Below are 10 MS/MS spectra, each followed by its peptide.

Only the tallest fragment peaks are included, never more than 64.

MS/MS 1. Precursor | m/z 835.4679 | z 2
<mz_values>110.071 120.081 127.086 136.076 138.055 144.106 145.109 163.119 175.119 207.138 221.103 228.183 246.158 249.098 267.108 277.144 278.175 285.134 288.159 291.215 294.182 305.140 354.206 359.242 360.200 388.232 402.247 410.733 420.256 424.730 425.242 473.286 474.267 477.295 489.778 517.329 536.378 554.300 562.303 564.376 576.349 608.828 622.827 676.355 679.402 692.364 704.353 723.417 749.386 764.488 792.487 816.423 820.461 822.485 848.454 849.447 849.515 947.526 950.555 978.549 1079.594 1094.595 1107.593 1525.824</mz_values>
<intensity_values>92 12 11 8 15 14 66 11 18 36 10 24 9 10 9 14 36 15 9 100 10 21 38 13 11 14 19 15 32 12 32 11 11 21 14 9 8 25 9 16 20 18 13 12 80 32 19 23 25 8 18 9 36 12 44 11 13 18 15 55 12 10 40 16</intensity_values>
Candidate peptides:
- [+144.1021]-C[+57.0215]K[+144.1021]DGVVFGVEK[+144.1021]	very high
Elemental formula: C66[13C]9H124N17[15N]3O20S; Theoretical neutral mass: 1668.9234 Da; Explained intensity: 36%; Protein's organism: Mus musculus
Interpreted peaks: 120.081 imm. F, 145.109 tag ion, 277.144 a1, 291.215 y1, 305.140 b1, 402.247 y2-H2O, 420.256 y2, 424.730 b5++, 474.267 b6++, 576.349 y4, 692.364 b3, 723.417 y5, 749.386 b4, 820.461 a5, 822.485 y6, 848.454 b5, 947.526 b6, 1094.595 b7

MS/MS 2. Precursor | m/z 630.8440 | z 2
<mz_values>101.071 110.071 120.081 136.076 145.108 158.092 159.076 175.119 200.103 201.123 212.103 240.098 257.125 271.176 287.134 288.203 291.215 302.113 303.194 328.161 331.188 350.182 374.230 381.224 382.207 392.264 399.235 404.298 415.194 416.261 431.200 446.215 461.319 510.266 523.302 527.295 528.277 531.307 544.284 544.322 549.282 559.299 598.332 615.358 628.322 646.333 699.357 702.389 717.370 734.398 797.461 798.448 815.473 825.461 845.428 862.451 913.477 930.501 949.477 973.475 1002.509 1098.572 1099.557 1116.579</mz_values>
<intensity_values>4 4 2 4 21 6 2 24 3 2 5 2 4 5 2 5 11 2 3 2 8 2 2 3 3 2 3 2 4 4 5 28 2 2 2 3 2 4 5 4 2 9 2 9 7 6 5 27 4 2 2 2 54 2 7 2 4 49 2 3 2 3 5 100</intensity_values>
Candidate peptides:
- [+144.1021]-WDLSAQQIR	very high
Elemental formula: C53[13C]3H89N16[15N]O16; Theoretical neutral mass: 1259.6744 Da; Explained intensity: 63%; Protein's organism: Mus musculus
Interpreted peaks: 101.071 imm. Q, 145.108 tag ion, 158.092 y1-NH3, 159.076 int. SA, 175.119 y1, 200.103 int. AQ, 201.123 int. LS, 257.125 int. QQ, 271.176 y2-NH3, 287.134 int. SAQ, 288.203 y2, 303.194 a1, 328.161 int. AQQ, 331.188 b1, 399.235 y3-NH3, 415.194 int. SAQQ, 416.261 y3, 446.215 b2, 527.295 y4-NH3, 531.307 a3, 544.322 y4, 559.299 b3, 598.332 y5-NH3, 615.358 y5, 628.322 b4-H2O, 646.333 b4, 699.357 b5-H2O, 702.389 y6, 717.370 b5, 797.461 y7-H2O, 798.448 y7-NH3, 815.473 y7, 845.428 b6, 913.477 y8-NH3, 930.501 y8

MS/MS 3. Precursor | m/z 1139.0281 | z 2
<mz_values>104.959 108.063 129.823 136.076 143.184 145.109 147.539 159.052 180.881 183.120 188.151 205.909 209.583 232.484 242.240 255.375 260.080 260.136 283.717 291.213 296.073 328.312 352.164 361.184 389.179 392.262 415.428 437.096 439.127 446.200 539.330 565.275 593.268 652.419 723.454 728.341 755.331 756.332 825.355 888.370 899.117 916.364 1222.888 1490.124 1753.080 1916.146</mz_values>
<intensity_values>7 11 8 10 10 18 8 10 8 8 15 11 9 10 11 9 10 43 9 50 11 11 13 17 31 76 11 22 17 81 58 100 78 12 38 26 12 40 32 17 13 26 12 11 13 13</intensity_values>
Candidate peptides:
- [+144.1021]-DEGFYC[+57.0215]VTC[+57.0215]YDALFTK[+144.1021]	very high
Elemental formula: C97[13C]6H149N21[15N]2O31S2; Theoretical neutral mass: 2276.0373 Da; Explained intensity: 69%; Protein's organism: Mus musculus
Interpreted peaks: 136.076 imm. Y, 145.109 tag ion, 260.136 b1, 291.213 y1, 361.184 a2, 389.179 b2, 392.262 y2, 439.127 int. C[+57.0215]YD, 446.200 b3, 539.330 y3, 565.275 a4, 593.268 b4, 652.419 y4, 723.454 y5, 728.341 a5, 756.332 b5, 888.370 a6, 916.364 b6

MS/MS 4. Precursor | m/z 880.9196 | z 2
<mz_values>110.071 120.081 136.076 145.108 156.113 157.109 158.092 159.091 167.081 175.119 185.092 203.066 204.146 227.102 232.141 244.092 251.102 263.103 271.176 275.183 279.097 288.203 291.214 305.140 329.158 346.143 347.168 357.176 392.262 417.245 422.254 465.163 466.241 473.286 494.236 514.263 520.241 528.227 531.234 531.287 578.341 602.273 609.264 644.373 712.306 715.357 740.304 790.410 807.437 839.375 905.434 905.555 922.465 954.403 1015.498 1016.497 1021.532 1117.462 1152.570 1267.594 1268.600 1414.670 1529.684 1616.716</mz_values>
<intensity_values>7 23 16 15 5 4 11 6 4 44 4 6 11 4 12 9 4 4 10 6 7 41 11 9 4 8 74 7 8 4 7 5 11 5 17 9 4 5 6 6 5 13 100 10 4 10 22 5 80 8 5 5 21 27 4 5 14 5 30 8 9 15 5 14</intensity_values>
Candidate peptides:
- [+144.1021]-SDFDMVDYLNELR	very high
Elemental formula: C74[13C]3H117N18[15N]O26S; Theoretical neutral mass: 1759.8209 Da; Explained intensity: 82%; Protein's organism: Mus musculus
Interpreted peaks: 120.081 imm. F, 136.076 imm. Y, 145.108 tag ion, 157.109 y1-H2O, 158.092 y1-NH3, 175.119 y1, 204.146 a1, 232.141 b1, 244.092 int. NE, 251.102 int. DY-CO, 263.103 int. DF, 271.176 y2-NH3, 279.097 int. DY, 288.203 y2, 329.158 b2-H2O, 346.143 int. DMV, 347.168 b2, 357.176 int. LNE, 417.245 y3, 466.241 a3, 494.236 b3, 514.263 y4-NH3, 520.241 int. YLNE, 531.287 y4, 609.264 b4, 644.373 y5, 712.306 a5, 740.304 b5, 790.410 y6-NH3, 807.437 y6, 839.375 b6, 905.434 y7-NH3, 922.465 y7, 954.403 b7, 1021.532 y8, 1117.462 b8, 1152.570 y9, 1267.594 y10, 1268.600 y10 iso1, 1414.670 y11, 1529.684 y12

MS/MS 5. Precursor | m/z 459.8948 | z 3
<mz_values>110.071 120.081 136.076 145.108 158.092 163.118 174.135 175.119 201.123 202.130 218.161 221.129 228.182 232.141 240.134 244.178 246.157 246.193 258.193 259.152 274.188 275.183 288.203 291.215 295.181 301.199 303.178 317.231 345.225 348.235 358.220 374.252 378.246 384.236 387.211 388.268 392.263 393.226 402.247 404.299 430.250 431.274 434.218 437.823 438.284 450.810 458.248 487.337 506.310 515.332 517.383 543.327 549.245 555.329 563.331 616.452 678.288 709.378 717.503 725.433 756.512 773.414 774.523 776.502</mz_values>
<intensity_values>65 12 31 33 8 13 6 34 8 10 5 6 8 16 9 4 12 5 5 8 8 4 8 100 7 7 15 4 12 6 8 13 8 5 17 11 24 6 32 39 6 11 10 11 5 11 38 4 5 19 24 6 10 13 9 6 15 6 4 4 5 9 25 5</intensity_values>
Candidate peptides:
- [+144.1021]-TFLGHEDC[+57.0215]VR	very high
Elemental formula: C56[13C]3H92N17[15N]O18S; Theoretical neutral mass: 1376.6629 Da; Explained intensity: 26%; Protein's organism: Mus musculus
Interpreted peaks: 110.071 imm. H, 120.081 imm. F, 145.108 tag ion, 158.092 y1-NH3, 175.119 y1, 218.161 a1, 246.157 b1, 274.188 y2, 393.226 b2, 434.218 y3, 506.310 b3, 549.245 y4, 563.331 b4, 678.288 y5

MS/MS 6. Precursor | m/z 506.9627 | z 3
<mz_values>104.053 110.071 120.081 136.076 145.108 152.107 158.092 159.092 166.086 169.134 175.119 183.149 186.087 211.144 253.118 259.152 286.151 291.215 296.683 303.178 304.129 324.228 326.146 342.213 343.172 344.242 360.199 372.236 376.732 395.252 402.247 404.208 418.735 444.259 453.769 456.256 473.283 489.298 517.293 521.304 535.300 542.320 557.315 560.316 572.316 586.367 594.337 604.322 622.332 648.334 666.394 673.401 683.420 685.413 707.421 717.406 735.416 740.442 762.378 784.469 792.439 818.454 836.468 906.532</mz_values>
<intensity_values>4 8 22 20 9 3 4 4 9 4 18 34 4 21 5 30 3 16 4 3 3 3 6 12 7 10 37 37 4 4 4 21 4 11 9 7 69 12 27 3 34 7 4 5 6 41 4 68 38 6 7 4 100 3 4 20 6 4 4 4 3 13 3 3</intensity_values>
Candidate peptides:
- [+144.1021]-NIYSLTPLLGQR	very high
Elemental formula: C66[13C]3H115N18[15N]O19; Theoretical neutral mass: 1517.8688 Da; Explained intensity: 77%; Protein's organism: Mus musculus
Interpreted peaks: 136.076 imm. Y, 145.108 tag ion, 158.092 y1-NH3, 175.119 y1, 183.149 int. PL-CO, 186.087 int. GQ, 211.144 int. PL, 259.152 b1, 286.151 y2-NH3, 303.178 y2, 324.228 int. PLL, 342.213 y6++, 343.172 y3-NH3, 344.242 a2, 360.199 y3, 372.236 b2, 456.256 y4-NH3, 473.283 y4, 517.293 b3-H2O, 535.300 b3, 586.367 y5, 594.337 a4, 604.322 b4-H2O, 622.332 b4, 666.394 y6-NH3, 683.420 y6, 707.421 a5, 717.406 b5-H2O, 735.416 b5, 784.469 y7, 818.454 b6-H2O, 836.468 b6

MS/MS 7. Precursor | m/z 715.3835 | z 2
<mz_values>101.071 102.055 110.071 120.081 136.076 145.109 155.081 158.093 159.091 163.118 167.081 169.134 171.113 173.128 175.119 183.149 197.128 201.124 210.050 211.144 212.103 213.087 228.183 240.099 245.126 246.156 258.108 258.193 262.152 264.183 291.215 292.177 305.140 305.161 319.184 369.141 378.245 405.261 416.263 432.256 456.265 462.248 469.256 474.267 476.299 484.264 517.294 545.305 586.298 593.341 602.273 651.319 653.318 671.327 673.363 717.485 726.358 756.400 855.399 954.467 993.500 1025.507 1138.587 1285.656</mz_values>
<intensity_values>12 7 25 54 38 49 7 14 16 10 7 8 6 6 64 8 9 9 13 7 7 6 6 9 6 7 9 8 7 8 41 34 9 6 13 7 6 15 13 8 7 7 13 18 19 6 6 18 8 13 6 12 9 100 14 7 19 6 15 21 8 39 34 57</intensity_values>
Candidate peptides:
- [+144.1021]-FIAVEQEFFR	very high
Elemental formula: C66[13C]3H100N15[15N]O17; Theoretical neutral mass: 1428.7523 Da; Explained intensity: 40%; Protein's organism: Mus musculus
Interpreted peaks: 101.071 imm. Q, 102.055 imm. E, 120.081 imm. F, 145.109 tag ion, 158.093 y1-NH3, 175.119 y1, 264.183 a1, 292.177 b1, 305.161 y2-NH3, 405.261 b2, 469.256 y3, 476.299 b3, 726.358 y5, 855.399 y6, 954.467 y7, 1025.507 y8, 1138.587 y9

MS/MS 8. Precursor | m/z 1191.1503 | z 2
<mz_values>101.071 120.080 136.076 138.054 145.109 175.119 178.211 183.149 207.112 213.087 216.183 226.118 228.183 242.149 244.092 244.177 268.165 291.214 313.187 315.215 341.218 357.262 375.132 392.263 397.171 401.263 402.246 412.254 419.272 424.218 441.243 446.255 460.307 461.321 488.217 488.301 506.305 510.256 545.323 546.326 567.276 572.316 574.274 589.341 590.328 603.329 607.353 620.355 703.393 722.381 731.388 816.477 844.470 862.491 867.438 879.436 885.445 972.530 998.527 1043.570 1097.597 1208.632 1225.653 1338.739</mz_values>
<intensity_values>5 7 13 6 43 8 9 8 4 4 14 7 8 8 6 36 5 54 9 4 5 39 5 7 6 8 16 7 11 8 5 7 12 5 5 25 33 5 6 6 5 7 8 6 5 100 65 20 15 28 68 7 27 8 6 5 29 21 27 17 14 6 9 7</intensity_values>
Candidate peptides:
- [+144.1021]-VLMDQLQALQVLYDTSQK[+144.1021]	very high
Elemental formula: C100[13C]6H177N25[15N]2O32S; Theoretical neutral mass: 2380.2916 Da; Explained intensity: 82%; Protein's organism: Mus musculus
Interpreted peaks: 101.071 imm. Q, 136.076 imm. Y, 145.109 tag ion, 216.183 a1, 242.149 int. QL, 244.092 int. DQ, 244.177 b1, 291.214 y1, 313.187 int. LQA, 341.218 int. LQV, 357.262 b2, 375.132 int. MDQ, 401.263 y2-H2O, 402.246 y2-NH3, 412.254 int. ALQV, 419.272 y2, 441.243 int. QLQA, 460.307 a3, 488.217 int. LMDQ, 488.301 b3, 506.305 y3, 589.341 y4-H2O, 590.328 y4-NH3, 603.329 b4, 607.353 y4, 703.393 a5, 722.381 y5, 731.388 b5, 816.477 a6, 844.470 b6, 867.438 y6-H2O, 885.445 y6, 972.530 b7, 998.527 y7, 1043.570 b8, 1097.597 y8, 1208.632 y9-NH3, 1225.653 y9, 1338.739 y10

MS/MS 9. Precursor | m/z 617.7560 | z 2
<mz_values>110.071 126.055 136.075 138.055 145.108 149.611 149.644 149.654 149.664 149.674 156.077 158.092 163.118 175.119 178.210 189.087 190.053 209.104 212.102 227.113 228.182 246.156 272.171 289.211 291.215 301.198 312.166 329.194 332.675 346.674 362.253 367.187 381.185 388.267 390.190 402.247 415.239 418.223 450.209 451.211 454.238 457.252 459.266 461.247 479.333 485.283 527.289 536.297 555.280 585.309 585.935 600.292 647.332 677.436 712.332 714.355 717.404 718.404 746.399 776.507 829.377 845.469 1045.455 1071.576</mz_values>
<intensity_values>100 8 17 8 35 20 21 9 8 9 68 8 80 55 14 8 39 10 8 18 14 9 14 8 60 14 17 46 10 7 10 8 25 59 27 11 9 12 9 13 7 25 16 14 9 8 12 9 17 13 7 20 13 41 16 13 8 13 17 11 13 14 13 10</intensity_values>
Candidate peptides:
- [+42.0106]-M[+15.9949]DTDEQGAPGR	very high
Elemental formula: C47H75N15O22S; Theoretical neutral mass: 1233.4932 Da; Explained intensity: 19%; Protein's organism: Mus musculus
Interpreted peaks: 158.092 y1-NH3, 175.119 y1, 190.053 b1, 312.166 y3-NH3, 329.194 y3, 457.252 y5, 585.309 y6, 714.355 y7, 829.377 y8, 1045.455 y10

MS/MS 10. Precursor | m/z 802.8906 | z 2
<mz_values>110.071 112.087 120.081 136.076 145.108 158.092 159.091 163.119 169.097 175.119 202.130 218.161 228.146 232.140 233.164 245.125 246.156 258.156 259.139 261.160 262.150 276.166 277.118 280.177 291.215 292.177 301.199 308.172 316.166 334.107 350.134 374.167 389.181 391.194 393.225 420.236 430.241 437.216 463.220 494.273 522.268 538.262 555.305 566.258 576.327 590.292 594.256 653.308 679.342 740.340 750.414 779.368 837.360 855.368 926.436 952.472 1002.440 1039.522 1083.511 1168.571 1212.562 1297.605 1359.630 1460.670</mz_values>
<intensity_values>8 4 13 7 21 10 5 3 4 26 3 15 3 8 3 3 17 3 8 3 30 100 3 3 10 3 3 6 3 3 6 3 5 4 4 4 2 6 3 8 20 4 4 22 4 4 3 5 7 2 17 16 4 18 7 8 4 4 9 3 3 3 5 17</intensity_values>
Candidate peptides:
- [+144.1021]-TFEMSDFIVDTR	very high
Elemental formula: C68[13C]3H109N16[15N]O23S; Theoretical neutral mass: 1603.7674 Da; Explained intensity: 62%; Protein's organism: Mus musculus
Interpreted peaks: 112.087 imm. R-NH3, 120.081 imm. F, 145.108 tag ion, 158.092 y1-NH3, 175.119 y1, 218.161 a1, 233.164 int. FI-CO, 246.156 b1, 258.156 y2-H2O, 259.139 y2-NH3, 261.160 int. FI, 276.166 y2, 277.118 int. FE, 334.107 int. MSD, 350.134 int. SDF, 374.167 y3-NH3, 391.194 y3, 393.225 b2, 463.220 int. SDFI, 494.273 a3, 522.268 b3, 653.308 b4, 740.340 b5, 750.414 y6, 837.360 b6-H2O, 855.368 b6, 952.472 y8, 1002.440 b7, 1083.511 y9, 1212.562 y10, 1359.630 y11

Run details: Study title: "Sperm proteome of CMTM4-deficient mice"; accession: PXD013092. The sample derives from Mus musculus. Recorded for this sample: material: sperm; itraq mix: Cmtm4 knockout and wild type. The peptides come from proteins digested with trypsin. Instrument of acquisition: Q Exactive.